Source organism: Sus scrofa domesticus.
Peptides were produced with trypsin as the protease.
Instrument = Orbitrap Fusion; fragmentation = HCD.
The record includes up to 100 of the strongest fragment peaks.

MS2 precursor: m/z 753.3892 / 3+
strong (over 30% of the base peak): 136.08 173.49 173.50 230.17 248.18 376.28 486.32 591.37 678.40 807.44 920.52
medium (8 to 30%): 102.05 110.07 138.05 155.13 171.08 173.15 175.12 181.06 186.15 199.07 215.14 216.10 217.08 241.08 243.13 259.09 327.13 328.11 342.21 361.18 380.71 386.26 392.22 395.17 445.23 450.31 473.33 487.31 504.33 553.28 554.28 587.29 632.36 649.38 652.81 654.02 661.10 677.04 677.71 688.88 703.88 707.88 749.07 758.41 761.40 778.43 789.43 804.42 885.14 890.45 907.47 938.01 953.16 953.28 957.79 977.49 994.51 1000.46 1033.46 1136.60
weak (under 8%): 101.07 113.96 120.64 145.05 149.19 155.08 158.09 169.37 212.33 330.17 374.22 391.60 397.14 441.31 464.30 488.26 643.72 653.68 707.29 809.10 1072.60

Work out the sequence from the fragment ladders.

Precursor m/z 753.3892, charge 3+, neutral mass 2257.146 Da.

We read the y series from the C-terminus, starting from water plus a proton (19.018):
y1 376.28: +357.26 = K(+229.16)
y2 504.33: +128.05 = Q
y3 591.37: +87.04 = S
y4 678.40: +87.03 = S
y5 807.44: +129.04 = E
y6 920.52: +113.08 = L/I
y8 1136.60: +216.08 = perhaps D + T, or E + S (order unknown)
From the end of the y ladder to the whole peptide (MH+): 1121.55 = a gap that this step does not resolve

Reading the b ions from the N-terminus, with a proton (1.007) as the start:
b2 486.32: +485.31 = perhaps K(+229.16) + Q (order unknown)
b3 649.38: +163.06 = Y
b4 778.43: +129.05 = E
b5 907.47: +129.04 = E
b6 994.51: +87.04 = S

Joining the ladders at b 994.51 and y 1136.60: 128.05 = Q

These steps get as far as (485.31 Da)YEESQ(216.08 Da)LESSQK(+229.16), leaving the gaps open. L is written for L/I.

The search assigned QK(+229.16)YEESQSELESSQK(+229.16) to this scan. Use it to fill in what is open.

QK(+229.16) weighs 485.316, for the gap of 485.31.
SE weighs 216.075, for the gap of 216.08.
Calculated mass 2257.148 Da; observed 2257.146 Da.

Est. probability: 0.99
Labelled peaks: 101.07 a1; 102.05 E immonium; 136.08 Y immonium; 230.17 intact tag; 330.17 internal SEL; 376.28 y1; 380.71 b4-18^2; 445.23 b5-18^2; 486.32 b2; 487.31 y2-17; 504.33 y2; 591.37 y3; 632.36 b3-17; 649.38 b3; 678.40 y4; 761.40 b4-17; 778.43 b4; 789.43 y5-18; 807.44 y5; 890.45 b5-17; 907.47 b5; 920.52 y6; 977.49 b6-17; 994.51 b6; 1136.60 y8